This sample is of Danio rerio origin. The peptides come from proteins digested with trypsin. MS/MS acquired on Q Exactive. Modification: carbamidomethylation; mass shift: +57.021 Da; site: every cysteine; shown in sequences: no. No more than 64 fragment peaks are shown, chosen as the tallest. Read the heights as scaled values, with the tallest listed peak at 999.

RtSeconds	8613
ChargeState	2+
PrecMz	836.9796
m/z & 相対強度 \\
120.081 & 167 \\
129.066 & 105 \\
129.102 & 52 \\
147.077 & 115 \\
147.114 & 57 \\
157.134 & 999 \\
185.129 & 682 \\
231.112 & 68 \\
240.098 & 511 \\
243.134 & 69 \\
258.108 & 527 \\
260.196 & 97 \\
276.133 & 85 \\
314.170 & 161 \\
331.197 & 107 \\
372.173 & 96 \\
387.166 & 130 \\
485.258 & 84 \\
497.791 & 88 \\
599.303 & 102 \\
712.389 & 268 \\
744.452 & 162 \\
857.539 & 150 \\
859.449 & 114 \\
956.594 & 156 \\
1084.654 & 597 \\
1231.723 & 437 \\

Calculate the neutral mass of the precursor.
1671.945 Da = 2 × (m/z − 1.00728).

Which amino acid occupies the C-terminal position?
It is lysine (K).

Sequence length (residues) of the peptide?
15 amino acid residues.

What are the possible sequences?
AIEQFGAVIEELLLK
ID confidence: firm, 99%

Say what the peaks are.
120.08,imm. F
129.07,int(GA)
129.10,y1-18
147.11,y1
157.13,a2
185.13,b2
240.10,int(EQ-18)
243.13,int(IE)
258.11,int(EQ)
260.20,y2
276.13,int(QF)
314.17,b3
372.17,int(IEE)
485.26,int(IEEL)
744.45,y6
857.54,y7
956.59,y8
1084.65,y10
1231.72,y11

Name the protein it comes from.
Very long-chain specific acyl-CoA dehydrogenase, mitochondrial (acadvl, A0AB32TU96), residues 544 to 558.

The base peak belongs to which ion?
The ion a2 gives the peak at m/z 157.134; it corresponds to the first 2 residues (AI), charge 1+, minus CO.

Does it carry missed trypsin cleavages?
No, none.